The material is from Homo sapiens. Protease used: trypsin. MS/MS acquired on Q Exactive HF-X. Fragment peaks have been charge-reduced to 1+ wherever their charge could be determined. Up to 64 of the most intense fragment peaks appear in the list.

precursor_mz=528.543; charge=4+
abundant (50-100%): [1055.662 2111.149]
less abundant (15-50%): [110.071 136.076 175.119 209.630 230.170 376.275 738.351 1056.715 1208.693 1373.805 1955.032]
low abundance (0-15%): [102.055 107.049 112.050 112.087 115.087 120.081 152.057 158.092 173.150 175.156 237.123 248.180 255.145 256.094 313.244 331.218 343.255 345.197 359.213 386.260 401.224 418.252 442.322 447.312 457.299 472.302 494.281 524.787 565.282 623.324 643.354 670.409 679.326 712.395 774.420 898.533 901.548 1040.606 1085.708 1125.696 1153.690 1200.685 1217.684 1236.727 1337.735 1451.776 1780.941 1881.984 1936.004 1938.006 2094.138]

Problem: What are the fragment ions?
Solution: 175.12 is y1 | 418.25 is y3 | 209.63 is y3(2+) | 774.42 is y6 | 1373.81 is y9 | 331.22 is b1 | 494.28 is b2 | 623.32 is b3 | 738.35 is b4 | 1208.69 is b6 | 1337.74 is b7 | 1451.78 is b8 | 1780.94 is b11 | 158.09 is y1-NH3 | 401.22 is y3-NH3 | 643.35 is y5-NH3 | 2111.15 is precursor | 102.06 is Imm-E | 112.09 is Imm-R-NH3 | 136.08 is Imm-Y | 230.17 is cleaved tag

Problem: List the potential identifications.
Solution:
- [TMT6plex]-TYEDIK[TMT6plex]ENLESRR, firm, 99%

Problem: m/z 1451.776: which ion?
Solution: m/z 1451.776: b8, the first 8 residues (TYEDIKEN), charge 1+.